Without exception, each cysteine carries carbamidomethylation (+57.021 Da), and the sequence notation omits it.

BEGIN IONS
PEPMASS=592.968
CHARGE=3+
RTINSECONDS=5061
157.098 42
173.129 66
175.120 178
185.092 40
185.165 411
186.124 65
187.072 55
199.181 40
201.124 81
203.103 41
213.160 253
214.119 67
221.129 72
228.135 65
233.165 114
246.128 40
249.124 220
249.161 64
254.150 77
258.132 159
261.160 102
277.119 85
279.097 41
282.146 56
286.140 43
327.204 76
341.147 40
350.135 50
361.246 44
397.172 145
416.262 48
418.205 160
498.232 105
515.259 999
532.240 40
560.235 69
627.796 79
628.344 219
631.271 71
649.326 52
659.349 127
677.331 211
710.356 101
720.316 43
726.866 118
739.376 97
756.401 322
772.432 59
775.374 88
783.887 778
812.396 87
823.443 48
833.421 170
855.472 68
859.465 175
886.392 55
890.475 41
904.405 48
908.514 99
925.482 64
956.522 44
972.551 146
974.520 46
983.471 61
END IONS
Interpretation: EGLDYAATTVQLPGGER, probability 99%
Modified residues: none | Formula: C76H121N21O28 | Bonds covered: 10 of 16 | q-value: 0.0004 | Observed mass: 1775.882 Da | Order taken from the database: E1-G2, D4-A7, G14-E16
Explained peaks:
515.259,y5
756.401,y7
249.124,y5-H2O(2+)
628.344,y6
175.120,y1
418.205,y4
258.132,y5(2+)
397.172,b4-H2O
498.232,y5-NH3
739.376,y14(2+)
631.271,b6-H2O
560.235,b5-H2O
855.472,y8
282.146,b3-H2O
187.072,b2
350.135,int DYA
904.405,b9-H2O
956.522,y9
286.140,int GLD
720.316,b7
341.147,int PGGE

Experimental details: The digesting enzyme was trypsin. The mass spectrometer was Q Exactive.